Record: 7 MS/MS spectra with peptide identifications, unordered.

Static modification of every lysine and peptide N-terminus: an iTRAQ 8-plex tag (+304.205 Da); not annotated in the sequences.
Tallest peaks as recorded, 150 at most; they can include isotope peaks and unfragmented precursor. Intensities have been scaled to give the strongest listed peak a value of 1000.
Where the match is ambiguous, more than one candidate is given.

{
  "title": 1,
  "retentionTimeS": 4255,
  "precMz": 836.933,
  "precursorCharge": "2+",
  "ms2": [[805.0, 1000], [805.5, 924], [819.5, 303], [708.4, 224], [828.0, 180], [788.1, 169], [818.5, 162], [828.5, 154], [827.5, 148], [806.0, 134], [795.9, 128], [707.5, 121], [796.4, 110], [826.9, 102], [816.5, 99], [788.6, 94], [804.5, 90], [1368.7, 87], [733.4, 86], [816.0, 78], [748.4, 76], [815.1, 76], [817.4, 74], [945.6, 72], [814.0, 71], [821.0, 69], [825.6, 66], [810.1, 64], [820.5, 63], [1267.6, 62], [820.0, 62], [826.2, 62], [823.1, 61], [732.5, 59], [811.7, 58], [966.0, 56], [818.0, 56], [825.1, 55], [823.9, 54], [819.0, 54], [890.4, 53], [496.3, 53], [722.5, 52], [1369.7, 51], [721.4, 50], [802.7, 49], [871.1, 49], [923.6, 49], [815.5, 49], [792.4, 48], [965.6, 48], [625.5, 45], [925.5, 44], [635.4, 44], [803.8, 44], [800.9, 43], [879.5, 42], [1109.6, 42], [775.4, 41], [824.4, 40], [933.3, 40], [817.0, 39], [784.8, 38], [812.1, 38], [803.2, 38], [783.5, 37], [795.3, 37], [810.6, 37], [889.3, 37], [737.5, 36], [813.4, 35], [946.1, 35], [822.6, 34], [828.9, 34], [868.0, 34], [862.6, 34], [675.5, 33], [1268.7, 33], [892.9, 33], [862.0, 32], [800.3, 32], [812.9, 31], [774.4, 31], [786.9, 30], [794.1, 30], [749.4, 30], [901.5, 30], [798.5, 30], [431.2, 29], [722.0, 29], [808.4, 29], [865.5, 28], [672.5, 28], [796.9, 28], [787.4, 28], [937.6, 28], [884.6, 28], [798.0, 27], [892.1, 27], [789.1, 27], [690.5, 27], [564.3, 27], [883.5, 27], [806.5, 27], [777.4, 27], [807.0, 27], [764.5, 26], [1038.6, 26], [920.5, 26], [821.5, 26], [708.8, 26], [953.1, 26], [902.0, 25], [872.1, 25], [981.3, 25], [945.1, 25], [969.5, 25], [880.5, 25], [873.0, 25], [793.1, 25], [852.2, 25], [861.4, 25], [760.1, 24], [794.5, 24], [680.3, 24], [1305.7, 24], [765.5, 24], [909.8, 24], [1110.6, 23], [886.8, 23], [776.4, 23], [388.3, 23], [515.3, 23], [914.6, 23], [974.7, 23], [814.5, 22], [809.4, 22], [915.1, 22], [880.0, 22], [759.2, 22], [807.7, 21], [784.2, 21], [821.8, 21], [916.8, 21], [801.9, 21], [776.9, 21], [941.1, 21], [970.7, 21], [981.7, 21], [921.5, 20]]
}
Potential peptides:
- TSAALSTM(+15.99)GSAISR, probability 0.90
Modifications: oxidation on M8
Intensity explained: 6%
Precursor neutral mass: 1671.851 Da
Fragment matches:
- precursor-H2O^2, 828.0
- b5, 748.4
- y13, 1267.6
- y9, 925.5
- b4, 635.4
- y11, 1109.6
- y13 M+1, 1268.7
- b5 M+1, 749.4
- b3, 564.3
- y10, 1038.6
- y11 M+1, 1110.6

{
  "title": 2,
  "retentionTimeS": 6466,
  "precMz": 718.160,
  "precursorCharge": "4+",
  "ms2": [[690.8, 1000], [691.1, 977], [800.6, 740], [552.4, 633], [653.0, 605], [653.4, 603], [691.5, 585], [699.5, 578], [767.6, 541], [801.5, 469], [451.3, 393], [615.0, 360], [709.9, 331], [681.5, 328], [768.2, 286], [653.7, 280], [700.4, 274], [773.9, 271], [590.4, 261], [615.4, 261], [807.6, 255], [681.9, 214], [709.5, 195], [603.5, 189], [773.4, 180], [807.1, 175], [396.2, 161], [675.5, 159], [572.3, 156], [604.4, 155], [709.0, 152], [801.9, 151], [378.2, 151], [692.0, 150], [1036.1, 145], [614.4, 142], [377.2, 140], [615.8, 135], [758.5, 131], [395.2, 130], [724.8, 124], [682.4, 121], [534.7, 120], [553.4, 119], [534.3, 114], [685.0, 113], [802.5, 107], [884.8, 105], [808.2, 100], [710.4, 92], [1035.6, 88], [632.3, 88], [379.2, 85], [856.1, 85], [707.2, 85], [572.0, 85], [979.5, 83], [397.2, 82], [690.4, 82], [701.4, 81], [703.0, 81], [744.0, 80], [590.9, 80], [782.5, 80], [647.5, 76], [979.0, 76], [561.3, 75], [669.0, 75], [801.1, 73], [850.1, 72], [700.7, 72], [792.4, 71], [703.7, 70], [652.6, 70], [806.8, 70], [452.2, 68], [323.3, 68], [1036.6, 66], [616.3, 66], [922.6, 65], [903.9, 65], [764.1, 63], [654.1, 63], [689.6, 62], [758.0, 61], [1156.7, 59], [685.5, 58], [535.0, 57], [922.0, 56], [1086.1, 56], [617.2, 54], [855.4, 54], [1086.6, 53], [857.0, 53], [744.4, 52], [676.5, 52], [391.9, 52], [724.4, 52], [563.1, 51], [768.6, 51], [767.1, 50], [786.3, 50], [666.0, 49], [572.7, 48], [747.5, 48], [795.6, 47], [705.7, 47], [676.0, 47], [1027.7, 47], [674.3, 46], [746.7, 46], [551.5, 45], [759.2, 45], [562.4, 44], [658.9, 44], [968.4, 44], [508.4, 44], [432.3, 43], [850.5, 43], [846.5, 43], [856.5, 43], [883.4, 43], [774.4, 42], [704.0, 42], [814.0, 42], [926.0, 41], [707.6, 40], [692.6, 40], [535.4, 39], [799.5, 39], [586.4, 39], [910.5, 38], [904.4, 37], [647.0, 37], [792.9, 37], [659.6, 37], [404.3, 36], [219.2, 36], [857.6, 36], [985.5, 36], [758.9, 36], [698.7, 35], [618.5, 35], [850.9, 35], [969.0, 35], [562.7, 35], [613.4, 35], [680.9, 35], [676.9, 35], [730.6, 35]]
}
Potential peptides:
- VIDKDGIHNLENITFTK, probability 0.99
Modifications: only the fixed ones
Intensity explained: 31%
Precursor neutral mass: 2868.611 Da
Fragment matches:
- b13^3, 690.8
- y4, 800.6
- y2, 552.4
- b12^3, 653.0
- y3, 699.5
- y1, 451.3
- b11^3, 615.0
- y3 M+1, 700.4
- b5^2, 590.4
- b7^2, 675.5
- b10^3, 572.3
- b13^2, 1036.1
- b3-H2O, 614.4
- y2 M+1, 553.4
- b3, 632.3
- b12^2, 979.5
- b8^2, 744.0
- y1 M+1, 452.2
- y7, 1156.7
- y6, 1027.7
- b1, 404.3

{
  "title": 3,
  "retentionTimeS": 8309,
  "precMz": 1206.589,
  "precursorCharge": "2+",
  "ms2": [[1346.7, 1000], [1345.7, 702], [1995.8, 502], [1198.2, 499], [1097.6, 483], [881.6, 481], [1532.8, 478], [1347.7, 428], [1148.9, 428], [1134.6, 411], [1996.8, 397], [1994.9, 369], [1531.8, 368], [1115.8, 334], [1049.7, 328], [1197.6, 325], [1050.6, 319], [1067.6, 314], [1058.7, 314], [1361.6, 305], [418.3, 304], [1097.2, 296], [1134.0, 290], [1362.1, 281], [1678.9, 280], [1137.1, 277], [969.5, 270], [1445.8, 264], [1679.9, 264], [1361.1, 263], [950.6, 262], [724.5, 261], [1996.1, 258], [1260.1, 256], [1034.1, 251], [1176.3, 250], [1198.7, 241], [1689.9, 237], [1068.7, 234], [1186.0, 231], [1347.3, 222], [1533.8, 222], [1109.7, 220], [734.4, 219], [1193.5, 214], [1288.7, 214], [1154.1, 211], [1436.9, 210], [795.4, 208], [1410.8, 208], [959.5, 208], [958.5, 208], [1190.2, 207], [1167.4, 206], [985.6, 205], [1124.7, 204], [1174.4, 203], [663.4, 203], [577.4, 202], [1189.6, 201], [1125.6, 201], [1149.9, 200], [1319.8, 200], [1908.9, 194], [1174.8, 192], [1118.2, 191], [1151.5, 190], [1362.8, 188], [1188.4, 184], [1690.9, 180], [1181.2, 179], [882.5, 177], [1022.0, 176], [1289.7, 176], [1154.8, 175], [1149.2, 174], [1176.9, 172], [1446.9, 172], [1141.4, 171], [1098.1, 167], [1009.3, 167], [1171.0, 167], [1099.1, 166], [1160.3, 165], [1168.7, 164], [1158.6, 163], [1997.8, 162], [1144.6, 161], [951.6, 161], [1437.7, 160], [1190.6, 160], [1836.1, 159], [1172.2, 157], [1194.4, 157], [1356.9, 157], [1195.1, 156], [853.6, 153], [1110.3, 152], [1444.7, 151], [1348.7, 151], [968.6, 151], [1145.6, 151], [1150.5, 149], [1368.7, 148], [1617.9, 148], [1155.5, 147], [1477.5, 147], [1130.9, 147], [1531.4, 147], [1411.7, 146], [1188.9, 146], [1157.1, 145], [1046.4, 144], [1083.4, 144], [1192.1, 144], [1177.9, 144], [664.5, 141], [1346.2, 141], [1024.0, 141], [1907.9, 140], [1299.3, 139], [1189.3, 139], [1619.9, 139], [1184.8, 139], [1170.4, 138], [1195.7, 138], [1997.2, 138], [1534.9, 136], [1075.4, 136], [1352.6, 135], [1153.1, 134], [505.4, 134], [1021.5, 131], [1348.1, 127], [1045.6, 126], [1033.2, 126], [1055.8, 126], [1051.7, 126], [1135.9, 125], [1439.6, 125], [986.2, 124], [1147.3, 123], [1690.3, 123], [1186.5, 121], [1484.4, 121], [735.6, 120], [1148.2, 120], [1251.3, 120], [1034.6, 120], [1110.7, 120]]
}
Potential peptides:
- ISGTAFSVGSGSVYAFGVMDR, probability 0.99
Modifications: only the fixed ones
Intensity explained: 25%
Precursor neutral mass: 2411.163 Da
Fragment matches:
- y13, 1345.7
- y20 M+1, 1995.8
- b6, 881.6
- y20, 1994.9
- y15, 1531.8
- b8-H2O, 1049.7
- precursor-H2O^2, 1197.6
- b8, 1067.6
- b1, 418.3
- y16, 1678.9
- y16 M+1, 1679.9
- b7-H2O, 950.6
- y6, 724.5
- b8 M+1, 1068.7
- b5, 734.4
- y12, 1288.7
- y7, 795.4
- y8, 958.5
- b9, 1124.7
- b4, 663.4
- y5, 577.4
- y19 M+1, 1908.9
- b6 M+1, 882.5
- y12 M+1, 1289.7
- y10, 1144.6
- b7-H2O M+1, 951.6
- y14, 1444.7
- b7, 968.6
- b14, 1617.9
- y19, 1907.9
- b2, 505.4

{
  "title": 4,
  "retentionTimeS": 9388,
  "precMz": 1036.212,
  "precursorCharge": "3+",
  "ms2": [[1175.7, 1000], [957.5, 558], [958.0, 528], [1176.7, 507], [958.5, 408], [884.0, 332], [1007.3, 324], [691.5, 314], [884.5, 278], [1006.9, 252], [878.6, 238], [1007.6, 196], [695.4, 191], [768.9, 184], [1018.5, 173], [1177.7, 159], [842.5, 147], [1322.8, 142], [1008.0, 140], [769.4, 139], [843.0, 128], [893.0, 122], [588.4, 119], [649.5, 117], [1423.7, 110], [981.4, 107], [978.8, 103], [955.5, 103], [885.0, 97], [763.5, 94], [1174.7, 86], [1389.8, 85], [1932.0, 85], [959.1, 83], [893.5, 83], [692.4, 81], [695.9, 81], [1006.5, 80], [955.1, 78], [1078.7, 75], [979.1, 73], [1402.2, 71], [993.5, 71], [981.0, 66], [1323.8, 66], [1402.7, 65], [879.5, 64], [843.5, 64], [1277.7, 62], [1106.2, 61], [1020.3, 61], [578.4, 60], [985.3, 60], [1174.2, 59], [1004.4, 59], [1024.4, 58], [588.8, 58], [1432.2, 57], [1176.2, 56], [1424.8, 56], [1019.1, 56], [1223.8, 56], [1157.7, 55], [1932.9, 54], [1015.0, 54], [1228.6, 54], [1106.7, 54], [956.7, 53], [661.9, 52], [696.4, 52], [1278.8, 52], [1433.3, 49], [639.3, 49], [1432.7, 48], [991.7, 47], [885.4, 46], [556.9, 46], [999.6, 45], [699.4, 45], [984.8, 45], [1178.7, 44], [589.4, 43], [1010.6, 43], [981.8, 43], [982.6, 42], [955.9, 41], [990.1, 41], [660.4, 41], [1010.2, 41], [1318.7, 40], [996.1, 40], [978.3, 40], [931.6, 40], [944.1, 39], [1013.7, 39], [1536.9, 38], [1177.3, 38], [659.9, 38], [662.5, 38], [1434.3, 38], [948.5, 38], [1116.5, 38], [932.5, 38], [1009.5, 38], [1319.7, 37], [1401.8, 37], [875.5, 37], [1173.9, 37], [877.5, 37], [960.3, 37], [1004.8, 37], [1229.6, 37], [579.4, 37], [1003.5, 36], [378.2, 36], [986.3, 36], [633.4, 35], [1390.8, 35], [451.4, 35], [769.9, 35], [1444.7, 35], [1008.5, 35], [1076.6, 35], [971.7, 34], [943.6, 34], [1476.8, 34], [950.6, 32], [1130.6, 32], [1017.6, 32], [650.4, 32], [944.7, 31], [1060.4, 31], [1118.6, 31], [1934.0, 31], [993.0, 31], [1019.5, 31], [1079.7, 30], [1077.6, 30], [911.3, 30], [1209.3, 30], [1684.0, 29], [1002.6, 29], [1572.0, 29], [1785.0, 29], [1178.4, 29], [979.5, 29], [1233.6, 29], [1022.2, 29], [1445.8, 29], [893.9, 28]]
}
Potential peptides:
- AMALPSSGEGLAFFTFPSIDNPTK, probability 0.99
Modifications: only the fixed ones
Intensity explained: 37%
Precursor neutral mass: 3105.614 Da
Fragment matches:
- y8, 1175.7
- b16-H2O^2, 957.5
- b15-H2O^2, 884.0
- b4, 691.5
- y5, 878.6
- b12^2, 695.4
- b13^2, 768.9
- b14^2, 842.5
- y9, 1322.8
- b15^2, 893.0
- y8^2, 588.4
- y3, 649.5
- y10, 1423.7
- y4, 763.5
- b12, 1389.8
- b16, 1932.0
- b4 M+1, 692.4
- y7, 1078.7
- y9 M+1, 1323.8
- y5 M+1, 879.5
- b3, 578.4
- y10 M+1, 1424.8
- y8-H2O, 1157.7
- b16 M+1, 1932.9
- y6, 991.7
- b11, 1318.7
- b13, 1536.9
- b6, 875.5
- b12 M+1, 1390.8
- y1, 451.4
- b9-H2O, 1130.6
- y3 M+1, 650.4
- y7 M+1, 1079.7
- b14, 1684.0
- b15, 1785.0

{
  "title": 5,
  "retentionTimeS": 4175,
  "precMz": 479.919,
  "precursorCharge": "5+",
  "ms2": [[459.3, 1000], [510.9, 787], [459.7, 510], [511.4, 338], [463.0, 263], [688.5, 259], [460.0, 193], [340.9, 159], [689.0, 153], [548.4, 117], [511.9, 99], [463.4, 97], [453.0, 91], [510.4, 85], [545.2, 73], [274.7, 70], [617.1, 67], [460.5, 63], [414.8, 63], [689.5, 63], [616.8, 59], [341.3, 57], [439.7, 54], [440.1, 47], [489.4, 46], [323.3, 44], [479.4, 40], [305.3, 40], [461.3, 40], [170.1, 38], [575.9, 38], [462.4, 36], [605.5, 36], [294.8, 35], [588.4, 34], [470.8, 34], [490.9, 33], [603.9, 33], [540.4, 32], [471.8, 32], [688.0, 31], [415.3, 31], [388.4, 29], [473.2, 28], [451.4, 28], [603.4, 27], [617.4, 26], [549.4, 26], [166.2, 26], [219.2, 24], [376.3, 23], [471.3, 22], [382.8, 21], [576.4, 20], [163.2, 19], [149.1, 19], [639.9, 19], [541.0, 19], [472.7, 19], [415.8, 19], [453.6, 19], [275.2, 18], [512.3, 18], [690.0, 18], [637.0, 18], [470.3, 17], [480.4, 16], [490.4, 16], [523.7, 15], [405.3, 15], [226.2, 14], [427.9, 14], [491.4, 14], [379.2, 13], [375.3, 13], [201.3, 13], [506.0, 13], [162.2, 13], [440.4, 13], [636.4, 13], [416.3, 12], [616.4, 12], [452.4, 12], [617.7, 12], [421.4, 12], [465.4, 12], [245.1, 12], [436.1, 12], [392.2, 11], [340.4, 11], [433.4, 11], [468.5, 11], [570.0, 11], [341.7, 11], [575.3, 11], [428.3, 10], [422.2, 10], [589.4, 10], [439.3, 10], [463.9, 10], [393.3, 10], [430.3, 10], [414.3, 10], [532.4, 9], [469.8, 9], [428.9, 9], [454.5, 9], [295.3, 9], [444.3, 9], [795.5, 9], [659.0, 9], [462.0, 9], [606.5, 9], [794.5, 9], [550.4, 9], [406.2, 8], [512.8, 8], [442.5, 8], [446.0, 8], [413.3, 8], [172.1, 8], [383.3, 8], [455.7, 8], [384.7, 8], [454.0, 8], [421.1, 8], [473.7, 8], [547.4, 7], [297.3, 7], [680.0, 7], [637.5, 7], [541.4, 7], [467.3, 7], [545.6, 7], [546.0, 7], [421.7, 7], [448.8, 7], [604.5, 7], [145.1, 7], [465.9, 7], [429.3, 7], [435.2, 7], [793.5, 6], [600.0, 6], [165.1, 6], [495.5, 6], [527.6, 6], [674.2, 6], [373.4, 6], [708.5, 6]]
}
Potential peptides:
- ALVKPQAVKPK, probability 0.99
Modifications: only the fixed ones
Intensity explained: 36%
Precursor neutral mass: 2394.559 Da
Fragment matches:
- y7^3, 459.3
- b4^2, 510.9
- y7^2, 688.5
- y2, 548.4
- b2, 489.4
- y5^2, 575.9
- b3, 588.4
- y1, 451.4
- y2 M+1, 549.4
- b1, 376.3
- b2-H2O, 471.3
- b2 M+1, 490.4
- b3 M+1, 589.4

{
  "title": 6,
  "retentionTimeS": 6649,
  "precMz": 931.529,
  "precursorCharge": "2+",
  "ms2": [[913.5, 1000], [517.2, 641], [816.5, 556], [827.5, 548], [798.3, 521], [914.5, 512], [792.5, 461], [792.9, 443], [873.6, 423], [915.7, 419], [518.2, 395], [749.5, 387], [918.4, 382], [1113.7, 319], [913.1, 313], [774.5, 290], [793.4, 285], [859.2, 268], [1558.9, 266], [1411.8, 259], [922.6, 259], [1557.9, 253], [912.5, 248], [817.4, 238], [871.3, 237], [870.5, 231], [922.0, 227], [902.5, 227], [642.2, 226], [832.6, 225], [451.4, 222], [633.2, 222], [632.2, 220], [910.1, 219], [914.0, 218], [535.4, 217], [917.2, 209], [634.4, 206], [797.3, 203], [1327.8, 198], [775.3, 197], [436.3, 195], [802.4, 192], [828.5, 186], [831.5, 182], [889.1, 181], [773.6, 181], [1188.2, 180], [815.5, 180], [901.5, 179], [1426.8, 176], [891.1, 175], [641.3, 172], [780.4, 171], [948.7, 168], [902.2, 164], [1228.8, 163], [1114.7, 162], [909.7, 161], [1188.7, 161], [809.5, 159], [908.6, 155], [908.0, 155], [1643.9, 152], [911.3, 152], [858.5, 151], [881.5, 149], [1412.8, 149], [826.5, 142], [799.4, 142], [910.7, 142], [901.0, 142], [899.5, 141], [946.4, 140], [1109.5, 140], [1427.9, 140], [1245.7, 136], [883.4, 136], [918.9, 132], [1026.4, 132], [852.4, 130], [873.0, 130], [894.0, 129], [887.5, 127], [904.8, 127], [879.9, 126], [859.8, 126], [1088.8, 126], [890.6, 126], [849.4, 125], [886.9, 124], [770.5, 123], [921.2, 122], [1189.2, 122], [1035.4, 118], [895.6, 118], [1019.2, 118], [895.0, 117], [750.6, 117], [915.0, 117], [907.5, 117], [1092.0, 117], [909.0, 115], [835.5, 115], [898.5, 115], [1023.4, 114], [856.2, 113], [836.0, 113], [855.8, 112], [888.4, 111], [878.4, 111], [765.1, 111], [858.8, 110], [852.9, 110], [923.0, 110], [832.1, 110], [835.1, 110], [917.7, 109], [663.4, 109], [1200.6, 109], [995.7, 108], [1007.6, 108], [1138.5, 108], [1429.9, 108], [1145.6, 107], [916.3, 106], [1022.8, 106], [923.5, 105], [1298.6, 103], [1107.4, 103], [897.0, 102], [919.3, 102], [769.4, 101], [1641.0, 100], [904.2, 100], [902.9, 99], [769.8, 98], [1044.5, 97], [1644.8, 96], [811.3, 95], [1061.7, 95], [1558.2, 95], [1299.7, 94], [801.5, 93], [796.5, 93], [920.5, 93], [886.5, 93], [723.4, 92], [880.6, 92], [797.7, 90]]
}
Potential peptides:
- MVVDSAYEVIK, probability 0.98
Modifications: only the fixed ones
Intensity explained: 15%
Precursor neutral mass: 1861.043 Da
Fragment matches:
- y4, 792.5
- b4, 749.5
- y7, 1113.7
- b10, 1411.8
- precursor-H2O^2, 922.6
- y1, 451.4
- b2, 535.4
- b3, 634.4
- y9, 1327.8
- b1, 436.3
- y10, 1426.8
- y8, 1228.8
- y7 M+1, 1114.7
- b10 M+1, 1412.8
- y10 M+1, 1427.9
- b4 M+1, 750.6
- b6, 907.5
- y3, 663.4
- b9, 1298.6
- b9 M+1, 1299.7

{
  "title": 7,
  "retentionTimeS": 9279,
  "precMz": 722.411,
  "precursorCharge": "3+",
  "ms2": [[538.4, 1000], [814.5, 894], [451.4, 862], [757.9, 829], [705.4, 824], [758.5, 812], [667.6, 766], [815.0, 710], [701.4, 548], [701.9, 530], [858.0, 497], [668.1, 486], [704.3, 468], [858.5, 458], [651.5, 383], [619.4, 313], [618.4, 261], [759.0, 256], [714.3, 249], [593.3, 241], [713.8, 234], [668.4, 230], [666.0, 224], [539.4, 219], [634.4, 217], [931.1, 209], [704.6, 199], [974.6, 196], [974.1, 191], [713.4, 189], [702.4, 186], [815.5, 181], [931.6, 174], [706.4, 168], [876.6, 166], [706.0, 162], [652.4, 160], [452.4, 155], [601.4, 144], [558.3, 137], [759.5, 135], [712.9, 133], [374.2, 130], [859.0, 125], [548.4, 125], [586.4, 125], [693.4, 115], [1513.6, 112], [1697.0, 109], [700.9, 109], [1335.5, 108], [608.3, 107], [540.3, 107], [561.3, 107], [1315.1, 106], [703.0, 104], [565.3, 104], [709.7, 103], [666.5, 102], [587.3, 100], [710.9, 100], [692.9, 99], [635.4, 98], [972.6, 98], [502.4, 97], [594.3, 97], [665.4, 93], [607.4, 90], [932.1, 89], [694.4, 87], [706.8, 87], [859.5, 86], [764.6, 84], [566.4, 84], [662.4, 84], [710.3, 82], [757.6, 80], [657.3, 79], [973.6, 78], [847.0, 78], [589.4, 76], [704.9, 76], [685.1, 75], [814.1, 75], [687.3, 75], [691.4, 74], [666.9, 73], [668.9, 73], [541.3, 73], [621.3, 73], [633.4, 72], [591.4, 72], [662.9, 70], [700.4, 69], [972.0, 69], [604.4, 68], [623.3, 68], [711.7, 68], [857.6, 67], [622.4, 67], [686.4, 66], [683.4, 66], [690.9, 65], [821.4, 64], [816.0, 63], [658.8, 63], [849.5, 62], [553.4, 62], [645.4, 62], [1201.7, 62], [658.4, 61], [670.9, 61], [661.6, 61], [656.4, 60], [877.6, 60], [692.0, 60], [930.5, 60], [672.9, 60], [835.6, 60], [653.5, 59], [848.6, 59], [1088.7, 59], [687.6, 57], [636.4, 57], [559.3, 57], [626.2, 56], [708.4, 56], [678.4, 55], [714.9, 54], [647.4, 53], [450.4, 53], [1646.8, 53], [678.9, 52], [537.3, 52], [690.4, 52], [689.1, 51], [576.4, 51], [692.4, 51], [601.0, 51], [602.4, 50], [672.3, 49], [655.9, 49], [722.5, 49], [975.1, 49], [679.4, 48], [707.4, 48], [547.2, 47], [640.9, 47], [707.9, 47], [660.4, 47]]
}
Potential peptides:
- TIDIEPDIEALLSK, probability 0.99
Modifications: only the fixed ones
Intensity explained: 29%
Precursor neutral mass: 2164.211 Da
Fragment matches:
- y2, 538.4
- b12^2, 814.5
- y1, 451.4
- b11^2, 757.9
- b10^2, 701.4
- b13^2, 858.0
- y3, 651.5
- b9^2, 666.0
- b3, 634.4
- b5, 876.6
- y3 M+1, 652.4
- y1 M+1, 452.4
- b8^2, 601.4
- b13-H2O, 1697.0
- b3 M+1, 635.4
- y4, 764.6
- y10^2, 710.3
- y3-H2O, 633.4
- y9^2, 645.4
- b8, 1201.7
- b5 M+1, 877.6
- y5, 835.6
- b7, 1088.7

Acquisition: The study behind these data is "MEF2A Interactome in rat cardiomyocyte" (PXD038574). Species of origin: Rattus norvegicus. Experimental condition: strain: Sprague Dawley; material: primary neonatal cardiomyocytes; treatment: anti-Flag immunoprecipitation; medium: DMEM/F12 with 10% fetal bovine serum; mixed conditions: 3 Flag-MEF2A transfected and 3 non-transfected control IPs. The enzyme used for digestion was trypsin. Fragmentation by CID; spectra measured on Orbitrap Fusion. Fragment m/z values are accurate only to about 0.5.